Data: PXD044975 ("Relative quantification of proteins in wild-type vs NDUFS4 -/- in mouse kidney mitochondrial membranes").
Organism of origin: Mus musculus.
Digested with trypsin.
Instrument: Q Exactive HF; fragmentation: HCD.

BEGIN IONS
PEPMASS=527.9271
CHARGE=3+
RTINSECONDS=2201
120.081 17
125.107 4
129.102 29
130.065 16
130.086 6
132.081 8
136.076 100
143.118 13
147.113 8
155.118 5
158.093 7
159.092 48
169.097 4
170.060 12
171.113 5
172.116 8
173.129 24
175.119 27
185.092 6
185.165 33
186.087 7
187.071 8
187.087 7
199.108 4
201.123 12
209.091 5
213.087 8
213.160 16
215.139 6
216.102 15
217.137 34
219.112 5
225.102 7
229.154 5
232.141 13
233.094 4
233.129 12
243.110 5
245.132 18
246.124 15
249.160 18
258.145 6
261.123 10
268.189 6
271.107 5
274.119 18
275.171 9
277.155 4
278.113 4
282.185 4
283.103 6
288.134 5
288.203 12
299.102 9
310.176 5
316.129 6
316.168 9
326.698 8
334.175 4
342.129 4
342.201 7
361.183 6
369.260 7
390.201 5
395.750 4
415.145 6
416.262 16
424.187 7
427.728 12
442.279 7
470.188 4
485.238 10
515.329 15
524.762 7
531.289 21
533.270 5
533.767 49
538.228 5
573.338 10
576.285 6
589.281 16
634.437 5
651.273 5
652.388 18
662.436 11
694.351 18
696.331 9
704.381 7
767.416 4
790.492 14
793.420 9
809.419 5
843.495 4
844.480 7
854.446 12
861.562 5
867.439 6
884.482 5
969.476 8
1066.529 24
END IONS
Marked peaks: 158.093: y1-NH3, 159.092: immonium W, 173.129: a2, 175.119: y1, 201.123: b2, 288.203: y2, 326.698: y5^2+, 342.129: internal EPD, 415.145: internal PDSD, 416.262: y3, 427.728: y7^2+, 485.238: y8^2+, 515.329: y4, 524.762: y9-H2O^2+, 533.767: y9^2+, 589.281: y10-H2O^2+, 651.273: internal PDSDHV, 652.388: y5, 767.416: y6, 854.446: y7, 969.476: y8, 1066.529: y9
Rank 1: LSWEPDSDHVQLR (confidence 0.99)
Molecular formula: C69H104N20O23 | Calculated mass: 1580.7583 Da | Matched intensity: 30% | Backbone bonds with an ion: 10 of 12 | From protein: Cadherin-16 (Cdh16, O88338) | Location: 503-515 | Species: Mus musculus | Stretches of unproven order: L1-S2, W3-E4